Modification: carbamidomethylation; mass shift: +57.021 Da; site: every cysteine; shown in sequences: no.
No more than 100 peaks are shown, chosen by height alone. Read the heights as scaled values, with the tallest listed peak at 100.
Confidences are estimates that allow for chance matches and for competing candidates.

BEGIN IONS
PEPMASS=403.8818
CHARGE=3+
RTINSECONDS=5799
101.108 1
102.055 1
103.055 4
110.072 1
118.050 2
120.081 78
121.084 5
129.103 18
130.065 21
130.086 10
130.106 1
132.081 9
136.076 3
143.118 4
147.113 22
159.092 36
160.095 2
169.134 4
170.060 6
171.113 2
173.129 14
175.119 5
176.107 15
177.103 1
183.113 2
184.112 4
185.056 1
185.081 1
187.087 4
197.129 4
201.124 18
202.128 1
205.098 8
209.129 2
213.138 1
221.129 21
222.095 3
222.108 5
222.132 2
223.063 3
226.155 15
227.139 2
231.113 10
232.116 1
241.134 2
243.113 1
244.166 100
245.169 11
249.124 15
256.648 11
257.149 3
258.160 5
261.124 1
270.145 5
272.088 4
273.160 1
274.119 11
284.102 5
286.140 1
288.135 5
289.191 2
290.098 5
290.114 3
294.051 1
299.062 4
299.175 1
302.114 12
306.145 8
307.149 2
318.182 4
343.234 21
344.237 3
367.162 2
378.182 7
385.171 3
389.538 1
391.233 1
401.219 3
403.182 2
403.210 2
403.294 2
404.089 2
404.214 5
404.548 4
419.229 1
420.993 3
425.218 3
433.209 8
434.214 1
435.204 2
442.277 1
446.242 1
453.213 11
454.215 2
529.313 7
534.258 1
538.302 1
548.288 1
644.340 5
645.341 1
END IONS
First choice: FTFGLDWVPK - 99%
Modifications: none
Molecular formula: C61H84N12O14
Mass error: +0.5 ppm
Intensity explained: 71%
Backbone bonds with an ion: 7 of 9
Neutral mass: 1208.624 Da
Assignments: 101.108 immonium K, 120.081 immonium F, 121.084 immonium F 13C, 129.103 y1-H2O, 130.086 y1-NH3, 130.106 y1-H2O 13C, 143.118 GL-CO internal, 147.113 y1, 159.092 immonium W, 160.095 immonium W 13C, 169.134 VP-CO internal, 171.113 GL internal, 177.103 FG-CO internal, 197.129 VP internal, 205.098 FG internal, 221.129 a2, 222.132 a2 13C, 226.155 y2-H2O, 227.139 y2-NH3, 231.113 b2-H2O, 232.116 b2-H2O 13C, 244.166 y2, 245.169 y2 13C, 249.124 b2, 256.648 y4-NH3++, 257.149 y4-NH3++ 13C, 274.119 DW-CO internal, 286.140 GLD internal, 288.135 TFG-H2O internal, 302.114 DW internal, 306.145 TFG internal, 307.149 TFG internal 13C, 318.182 FGL internal, 343.234 y3, 344.237 y3 13C, 378.182 b3-H2O, 419.229 TFGL internal, 425.218 a4, 433.209 FGLD internal, 434.214 FGLD internal 13C, 435.204 b4-H2O, 453.213 b4, 454.215 b4 13C, 529.313 y4, 548.288 b5-H2O, 644.340 y5, 645.341 y5 13C

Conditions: Source organism: Homo sapiens. Sample conditions: material: bladder tissue; method: LC-MS/MS, Q Exactive HF. Digestion of the proteins employed trypsin. Fragmentation: HCD.